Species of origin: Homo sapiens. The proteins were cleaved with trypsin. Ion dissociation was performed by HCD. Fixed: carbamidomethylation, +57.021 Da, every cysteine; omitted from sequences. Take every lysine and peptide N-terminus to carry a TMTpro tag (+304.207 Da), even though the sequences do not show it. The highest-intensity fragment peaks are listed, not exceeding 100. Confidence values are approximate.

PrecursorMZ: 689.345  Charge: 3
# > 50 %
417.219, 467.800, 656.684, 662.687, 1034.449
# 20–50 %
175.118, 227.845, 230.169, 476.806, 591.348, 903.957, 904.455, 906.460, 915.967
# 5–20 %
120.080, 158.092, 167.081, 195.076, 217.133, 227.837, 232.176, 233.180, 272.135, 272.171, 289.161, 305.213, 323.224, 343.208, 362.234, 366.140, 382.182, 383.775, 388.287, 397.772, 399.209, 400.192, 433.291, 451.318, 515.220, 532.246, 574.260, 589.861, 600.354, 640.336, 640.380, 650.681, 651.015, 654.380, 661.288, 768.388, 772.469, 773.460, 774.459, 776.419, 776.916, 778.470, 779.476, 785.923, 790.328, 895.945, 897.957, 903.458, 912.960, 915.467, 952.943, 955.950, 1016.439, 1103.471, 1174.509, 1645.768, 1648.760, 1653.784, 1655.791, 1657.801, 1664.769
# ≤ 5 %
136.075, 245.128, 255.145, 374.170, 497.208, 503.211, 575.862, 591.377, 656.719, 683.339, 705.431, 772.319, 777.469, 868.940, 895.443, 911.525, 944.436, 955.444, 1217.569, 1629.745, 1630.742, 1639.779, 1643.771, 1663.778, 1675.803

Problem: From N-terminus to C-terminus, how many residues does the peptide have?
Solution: 12 residues.

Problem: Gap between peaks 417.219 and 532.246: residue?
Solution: The peaks are 115.027 apart, matching aspartate (D) with residue mass 115.027.

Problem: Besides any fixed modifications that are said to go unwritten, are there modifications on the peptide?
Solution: Yes. Modification entry: phosphorylation on S4.

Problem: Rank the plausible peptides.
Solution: GKAS(ph)PFEEDQNR
Confidence: 99%

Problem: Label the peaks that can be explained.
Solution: 175.118 [y1]; 289.161 [y2]; 417.219 [y3]; 532.246 [y4]; 661.288 [y5]; 790.328 [y6]; 1034.449 [y8]; 362.234 [b1]; 397.772 [b2^2]; 433.291 [b3^2]; 158.092 [y1-NH3]; 272.135 [y2-NH3]; 399.209 [y3-H2O]; 400.192 [y3-NH3]; 515.220 [y4-NH3]; 772.319 [y6-H2O]; 1016.439 [y8-H2O]; 1103.471 [y9-H3PO4]; 1174.509 [y10-H3PO4]; 467.800 [b4-H3PO4^2]; 589.861 [b6-H3PO4^2]; 654.380 [b7-H3PO4^2]; 776.419 [b9-H3PO4^2]; 656.684 [parent-H3PO4^3]; 683.339 [parent-H2O^3]; 217.133 [internal-PF-CO]; 245.128 [internal-PF]; 374.170 [internal-PFE]; 503.211 [internal-PFEE]; 120.080 [imm(F)]; 305.213 [whole tag]; 776.916 [b9-H3PO4^2 13C]

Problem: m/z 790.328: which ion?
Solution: m/z 790.328 is due to y6, that is, the last 6 residues (EEDQNR), charge 1+.